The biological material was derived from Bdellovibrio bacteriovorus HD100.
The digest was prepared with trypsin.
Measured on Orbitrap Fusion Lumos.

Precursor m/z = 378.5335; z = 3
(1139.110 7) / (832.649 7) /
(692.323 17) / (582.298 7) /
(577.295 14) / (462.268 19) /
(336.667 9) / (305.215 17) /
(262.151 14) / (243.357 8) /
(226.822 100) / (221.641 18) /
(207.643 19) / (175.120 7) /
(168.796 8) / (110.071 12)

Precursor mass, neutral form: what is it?
In daltons, 1132.579, from (m/z − 1.00728) × 3.

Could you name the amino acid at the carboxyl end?
Arginine, symbol R.

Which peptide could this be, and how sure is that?
(+304.21)-HDDTVSR (confident, 99%)

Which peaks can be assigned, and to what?
mz,ion
175.120,y1
262.151,y2
462.268,y4
577.295,y5
692.323,y6
221.641,b1^2
336.667,b3^2
110.071,immonium H
305.215,intact tag

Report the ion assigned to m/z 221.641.
The peak at m/z 221.641 is b1^2: the first residue (H), charge 2+.

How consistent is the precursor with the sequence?
The m/z should be 378.5339 in theory, so the error is -0.9 ppm.